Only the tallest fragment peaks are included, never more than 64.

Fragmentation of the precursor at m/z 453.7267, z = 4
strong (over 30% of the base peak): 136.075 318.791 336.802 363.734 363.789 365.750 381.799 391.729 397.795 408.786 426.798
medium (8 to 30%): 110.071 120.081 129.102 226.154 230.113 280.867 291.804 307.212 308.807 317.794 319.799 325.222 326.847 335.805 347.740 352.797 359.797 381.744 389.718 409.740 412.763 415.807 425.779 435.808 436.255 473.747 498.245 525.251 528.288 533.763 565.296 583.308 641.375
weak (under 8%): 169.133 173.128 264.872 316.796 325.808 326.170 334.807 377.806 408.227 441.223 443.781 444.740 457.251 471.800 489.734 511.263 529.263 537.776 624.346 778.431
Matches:
1. KPVEEYANCHLARAPN (confidence 0.99)
Molecular formula: C78H122N24O24S
Calculated monoisotopic mass: 1810.8785 Da
Precursor error: -0.4 ppm
Species: Homo sapiens
Observed mass: 1810.878 Da
Peak annotations:
| m/z | ion |
|---|---|
| 230.113 | y2 |
| 457.251 | y4 |
| 528.288 | y5 |
| 641.375 | y6 |
| 778.431 | y7 |
| 389.718 | y7(2+) |
| 441.223 | y8(2+) |
| 498.245 | y9(2+) |
| 533.763 | y10(2+) |
| 226.154 | b2 |
| 325.222 | b3 |
| 583.308 | b5 |
| 511.263 | y5-17 |
| 624.346 | y6-17 |
| 489.734 | y9-17(2+) |
| 525.251 | y10-17(2+) |
| 307.212 | b3-18 |
| 436.255 | b4-18 |
| 565.296 | b5-18 |
| 326.170 | int. PVE |
| 110.071 | imm. H |
| 136.075 | imm. Y |

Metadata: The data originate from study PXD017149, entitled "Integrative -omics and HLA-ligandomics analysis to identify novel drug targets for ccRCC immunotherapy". Sample species: Homo sapiens. HLA ligandomics of clear cell renal cell carcinoma tumors, paired non-tumor kidney tissue and benign tissues was used to find tumor-exclusive HLA-presented peptides. These were intersected with ccRCC-enriched pathway genes from transcriptomics to propose immunotherapy targets. HLA class I (W6/32) and class II (Tü39, L243) peptide complexes immunoaffinity purified from tissue; peptides analysed by reversed-phase nanoLC-MS/MS on LTQ Orbitrap, five technical replicates per sample; Proteome Discoverer search, unspecific cleavage, 5% FDR. Sample conditions: material: tumor tissue; clinical group: clear cell renal cell carcinoma; extract: HLA class II peptides (Tü39 and L243 immunoprecipitation). The experiment did not involve protease digestion of the sample. The measurements used LTQ Orbitrap as the mass spectrometer and HCD for fragmentation.